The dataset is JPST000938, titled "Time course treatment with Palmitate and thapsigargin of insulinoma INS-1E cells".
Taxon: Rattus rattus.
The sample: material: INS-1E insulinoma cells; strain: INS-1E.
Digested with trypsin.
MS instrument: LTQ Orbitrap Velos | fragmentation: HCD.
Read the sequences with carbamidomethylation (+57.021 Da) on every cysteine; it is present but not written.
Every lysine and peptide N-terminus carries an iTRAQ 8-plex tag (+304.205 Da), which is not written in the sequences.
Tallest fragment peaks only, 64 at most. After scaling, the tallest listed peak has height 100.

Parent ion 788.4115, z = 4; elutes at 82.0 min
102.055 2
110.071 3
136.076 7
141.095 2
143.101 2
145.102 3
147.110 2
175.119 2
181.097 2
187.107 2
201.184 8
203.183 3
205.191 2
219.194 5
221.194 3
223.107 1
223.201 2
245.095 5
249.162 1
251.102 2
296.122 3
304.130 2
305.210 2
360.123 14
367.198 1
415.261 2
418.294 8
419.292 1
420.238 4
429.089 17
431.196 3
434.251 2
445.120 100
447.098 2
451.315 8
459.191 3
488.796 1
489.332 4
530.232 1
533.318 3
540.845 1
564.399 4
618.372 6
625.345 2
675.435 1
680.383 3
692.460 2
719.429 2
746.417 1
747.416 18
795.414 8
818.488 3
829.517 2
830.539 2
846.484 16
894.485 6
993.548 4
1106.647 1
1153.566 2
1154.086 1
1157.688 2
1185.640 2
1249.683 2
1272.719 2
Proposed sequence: LAEEVPM[+15.9949]DVASYLYTGDFHQLK
Match probability: 99%
Mods: oxidation on M7 | Formula: C129[13C]14H220N32[15N]2O43S | Precursor mass error: -1.1 ppm | Intensity explained: 35% | Bonds covered: 11 of 21 | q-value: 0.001
What each peak is:
immonium E 102.055
immonium H 110.071
immonium Y 136.076
whole tag 305.210
internal PM[+15.9949]D 360.123
y4^2 415.261
b1 418.294
b1 13C 419.292
y1 451.315
internal VPM[+15.9949]D 459.191
y5^2 488.796
b2 489.332
internal PM[+15.9949]DVA 530.232
y2 564.399
b3 618.372
y8^2 625.345
y3-17 675.435
y3 692.460
a4 719.429
b4 747.416
a5 818.488
y4 829.517
b5 846.484
y8 1249.683